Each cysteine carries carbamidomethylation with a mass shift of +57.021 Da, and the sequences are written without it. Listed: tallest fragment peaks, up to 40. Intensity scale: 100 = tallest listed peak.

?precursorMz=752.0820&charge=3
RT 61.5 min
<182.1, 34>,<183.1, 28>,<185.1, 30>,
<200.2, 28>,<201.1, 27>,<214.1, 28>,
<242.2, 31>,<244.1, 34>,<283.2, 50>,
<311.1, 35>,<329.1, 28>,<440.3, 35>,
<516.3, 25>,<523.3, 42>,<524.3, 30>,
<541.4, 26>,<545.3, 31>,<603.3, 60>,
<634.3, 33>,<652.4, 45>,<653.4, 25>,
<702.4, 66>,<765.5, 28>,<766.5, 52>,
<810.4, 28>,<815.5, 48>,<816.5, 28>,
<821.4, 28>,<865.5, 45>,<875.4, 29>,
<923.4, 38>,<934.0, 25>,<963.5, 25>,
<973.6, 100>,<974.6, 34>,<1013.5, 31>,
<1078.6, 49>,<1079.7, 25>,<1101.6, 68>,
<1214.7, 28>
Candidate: (-17.03)-QSLQTGETLVLQGTLVSLVER (highly likely, 90%)
Mods: cyclisation to pyroglutamate on the N-terminus
Backbone bonds with an ion: 9 of 20
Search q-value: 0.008
Observed mass: 2253.224 Da
Peaks accounted for:
* 516.3 = y4
* 603.3 = y5 +S
* 702.4 = y6 +V
* 815.5 = y7 +L
* 973.6 = y9 +GT
* 1101.6 = y10 +Q
* 1214.7 = y11 +L
* 440.3 = b4
* 541.4 = b5 +T
* 182.1 = b2-17
* 523.3 = b5-18
* 810.4 = b8-18
* 816.5 = y7 isotope
* 974.6 = y9 isotope

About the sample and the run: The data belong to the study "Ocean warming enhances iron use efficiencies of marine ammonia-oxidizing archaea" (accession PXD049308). In terms of species, the sample is from Nitrosopumilus maritimus SCM1. The sample: strain: SCM1; material: whole cells; medium: trace metal clean medium with 1 mM ammonia. The protease used was trypsin. Data were collected on Orbitrap Fusion. Expect fragment mass errors of up to 0.5 m/z.